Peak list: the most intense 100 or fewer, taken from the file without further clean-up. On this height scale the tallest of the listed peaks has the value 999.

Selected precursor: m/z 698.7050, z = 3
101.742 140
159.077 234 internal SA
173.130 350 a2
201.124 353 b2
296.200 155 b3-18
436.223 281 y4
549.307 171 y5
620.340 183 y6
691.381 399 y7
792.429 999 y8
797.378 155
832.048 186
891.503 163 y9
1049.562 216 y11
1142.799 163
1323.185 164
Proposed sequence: VTLSTESDLVSAVTAALGTMK
Reliability: good
Modified residues: none | Mass error: +0.3 ppm | Bonds covered: 8 of 20 | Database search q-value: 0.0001 | Protein: Citrate synthase 1 (citA, P39119) | Taxon: Bacillus subtilis | Measured neutral mass: 2093.093 Da

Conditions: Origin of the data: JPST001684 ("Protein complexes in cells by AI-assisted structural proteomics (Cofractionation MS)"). The biological material was derived from Bacillus subtilis subsp. subtilis str. 168. Digest: trypsin. The measurements were made on Q Exactive.